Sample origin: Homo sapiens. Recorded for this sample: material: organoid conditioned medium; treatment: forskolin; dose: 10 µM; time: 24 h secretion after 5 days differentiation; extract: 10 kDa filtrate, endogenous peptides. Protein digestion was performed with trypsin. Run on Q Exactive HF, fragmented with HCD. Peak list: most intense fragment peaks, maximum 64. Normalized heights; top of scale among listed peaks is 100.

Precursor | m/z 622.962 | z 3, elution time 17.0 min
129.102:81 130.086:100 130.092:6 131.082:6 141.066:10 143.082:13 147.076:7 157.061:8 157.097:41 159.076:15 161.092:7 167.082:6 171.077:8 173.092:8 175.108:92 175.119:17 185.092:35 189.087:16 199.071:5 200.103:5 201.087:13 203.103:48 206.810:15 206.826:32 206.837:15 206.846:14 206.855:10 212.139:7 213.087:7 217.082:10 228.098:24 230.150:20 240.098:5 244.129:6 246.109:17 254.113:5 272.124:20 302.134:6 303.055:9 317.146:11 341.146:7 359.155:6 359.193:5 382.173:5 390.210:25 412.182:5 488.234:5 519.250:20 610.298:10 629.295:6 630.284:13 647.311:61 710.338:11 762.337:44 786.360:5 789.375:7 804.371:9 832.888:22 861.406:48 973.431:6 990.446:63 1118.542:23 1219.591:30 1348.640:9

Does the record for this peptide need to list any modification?
No modifications to list.

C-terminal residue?
Residue: arginine (R).

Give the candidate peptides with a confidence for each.
TTSSAAETKEVDQESQR, secure

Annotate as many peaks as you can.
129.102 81 unknown
130.086 100 unknown
130.092 6 unknown
131.082 6 SA-CO internal
141.066 10 SA-H2O internal
143.082 13 AA internal
147.076 7 unknown
157.061 8 unknown
157.097 41 unknown
159.076 15 SA internal
161.092 7 TS-CO internal
167.082 6 unknown
171.077 8 TS-H2O internal
173.092 8 AE-CO internal
175.108 92 a2
175.119 17 y1
185.092 35 b2-H2O
189.087 16 TS internal
199.071 5 ES-H2O internal
200.103 5 unknown
201.087 13 AE internal
203.103 48 b2
206.810 15 unknown
206.826 32 unknown
206.837 15 unknown
206.846 14 unknown
206.855 10 unknown
212.139 7 TK-H2O internal
213.087 7 unknown
217.082 10 ES internal
228.098 24 SSA-H2O internal
230.150 20 TK internal
240.098 5 unknown
244.129 6 unknown
246.109 17 SSA internal
254.113 5 unknown
272.124 20 b3-H2O
302.134 6 AET internal
303.055 9 unknown
317.146 11 SSAA internal
341.146 7 unknown
359.155 6 b4-H2O
359.193 5 ETK internal
382.173 5 unknown
390.210 25 y3
412.182 5 unknown
488.234 5 ETKE internal
519.250 20 unknown
610.298 10 y10^2
629.295 6 y5-H2O
630.284 13 unknown
647.311 61 y5
710.338 11 y12^2
762.337 44 y6
786.360 5 unknown
789.375 7 y14^2
804.371 9 unknown
832.888 22 y15^2
861.406 48 y7
973.431 6 y8-NH3
990.446 63 y8
1118.542 23 y9
1219.591 30 y10
1348.640 9 unknown

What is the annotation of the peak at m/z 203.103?
The signal at m/z 203.103 corresponds to b2, namely the first 2 residues (TT), charge 1+.

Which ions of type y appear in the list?
y1, y3, y5, y6, y7, y8, y9, y10, y12, y14 and y15.